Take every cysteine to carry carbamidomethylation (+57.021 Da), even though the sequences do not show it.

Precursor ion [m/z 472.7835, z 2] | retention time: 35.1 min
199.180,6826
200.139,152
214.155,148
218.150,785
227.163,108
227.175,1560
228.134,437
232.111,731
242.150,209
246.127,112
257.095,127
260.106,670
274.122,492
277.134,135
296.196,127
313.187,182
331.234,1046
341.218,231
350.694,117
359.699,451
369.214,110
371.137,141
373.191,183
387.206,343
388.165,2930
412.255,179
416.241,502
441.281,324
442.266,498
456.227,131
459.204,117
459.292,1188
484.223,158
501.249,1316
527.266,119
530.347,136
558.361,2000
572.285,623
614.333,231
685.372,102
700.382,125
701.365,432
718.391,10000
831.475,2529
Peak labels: 218.150 [y2]; 331.234 [y3]; 459.292 [y4]; 558.361 [y5]; 718.391 [y6]; 359.699 [y6²⁺]; 831.475 [y7]; 416.241 [y7²⁺]; 227.175 [b2]; 387.206 [b3]; 614.333 [b5]; 200.139 [y2-H2O]; 441.281 [y4-H2O]; 442.266 [y4-NH3]; 701.365 [y6-NH3]; 199.180 [a2]; 214.155 [internal QI-CO]; 228.134 [internal VQ]; 232.111 [internal CV-CO]; 242.150 [internal QI]; 246.127 [internal LC-CO]; 260.106 [internal CV]; 274.122 [internal LC]; 313.187 [internal QIA]; 341.218 [internal VQI]; 373.191 [internal LCV]; 388.165 [internal CVQ]; 412.255 [internal VQIA]; 501.249 [internal LCVQ]
Best candidate: LLCVQIAK [0.99]
Mods: only the fixed ones
Molecular formula: C42H77N11O11S
Matched intensity: 94%
Cleavages seen: 6 of 7
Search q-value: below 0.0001
From protein: Putative dihydroorotate protein (CTHT_0037330, G0S7X5)
Position in protein: 254-261
Residues whose order the peaks leave open: A7-K8

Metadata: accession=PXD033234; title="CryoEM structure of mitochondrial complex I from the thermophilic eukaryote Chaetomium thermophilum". The sample was sourced from Thermochaetoides thermophila. Experimental condition: material: purified mitochondrial complex I. Digested with trypsin. Fragment spectra were generated by HCD and measured on Orbitrap Fusion Lumos.